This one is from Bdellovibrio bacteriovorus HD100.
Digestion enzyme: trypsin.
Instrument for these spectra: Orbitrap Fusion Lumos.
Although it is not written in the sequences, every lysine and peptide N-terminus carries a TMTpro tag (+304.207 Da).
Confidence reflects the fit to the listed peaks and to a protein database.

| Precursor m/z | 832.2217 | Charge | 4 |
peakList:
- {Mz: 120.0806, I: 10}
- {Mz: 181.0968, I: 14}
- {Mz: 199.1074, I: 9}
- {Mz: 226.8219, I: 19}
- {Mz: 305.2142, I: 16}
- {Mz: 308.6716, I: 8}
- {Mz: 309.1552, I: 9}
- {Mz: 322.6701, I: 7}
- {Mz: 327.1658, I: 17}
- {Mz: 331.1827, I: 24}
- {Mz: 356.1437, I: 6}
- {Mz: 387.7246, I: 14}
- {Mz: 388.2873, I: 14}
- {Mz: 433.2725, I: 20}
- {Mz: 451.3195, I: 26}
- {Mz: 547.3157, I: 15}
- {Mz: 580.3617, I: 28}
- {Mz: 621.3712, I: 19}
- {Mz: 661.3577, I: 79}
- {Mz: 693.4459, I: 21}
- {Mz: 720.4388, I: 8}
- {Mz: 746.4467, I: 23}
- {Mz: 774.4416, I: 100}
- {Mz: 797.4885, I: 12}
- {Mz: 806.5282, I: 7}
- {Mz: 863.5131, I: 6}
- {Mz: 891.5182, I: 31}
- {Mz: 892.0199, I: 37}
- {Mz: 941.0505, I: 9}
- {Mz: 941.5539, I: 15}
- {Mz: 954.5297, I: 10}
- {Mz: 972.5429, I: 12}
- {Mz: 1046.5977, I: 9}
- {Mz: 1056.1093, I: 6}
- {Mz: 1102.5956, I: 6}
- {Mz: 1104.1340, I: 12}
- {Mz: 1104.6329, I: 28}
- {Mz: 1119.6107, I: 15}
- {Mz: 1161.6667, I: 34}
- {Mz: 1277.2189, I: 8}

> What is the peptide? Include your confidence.
1. QNNIPTFPTQVGMKPEEILEK: 99%

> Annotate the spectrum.
b4 774.4416 | b3 661.3577 | y10^2+ isotope 892.0199 | y7 1161.6667 | y10^2+ 891.5182 | y2 580.3617 | y14^2+ isotope 1104.6329 | y1 451.3195 | a4 746.4467 | y3 693.4459 | b1 433.2725 | GMK internal 621.3712 | PTQ internal 327.1658 | whole tag 305.2142 | y11^2+ isotope 941.5539 | b2 547.3157 | b7 1119.6107 | PT-H2O internal 181.0968 | y8^2+ 797.4885 | y14^2+ 1104.1340 | b6 972.5429 | F immonium 120.0806 | b6-H2O 954.5297 | PT internal 199.1074 | y11^2+ 941.0505 | y6-H2O 1046.5977 | PTQ-H2O internal 309.1552 | VGMK internal 720.4388 | y4 806.5282 | PEE internal 356.1437

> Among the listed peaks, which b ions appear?
b1, b2, b3, b4, b6 and b7.

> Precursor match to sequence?
Theoretical m/z 832.2216; mass error +0.1 ppm.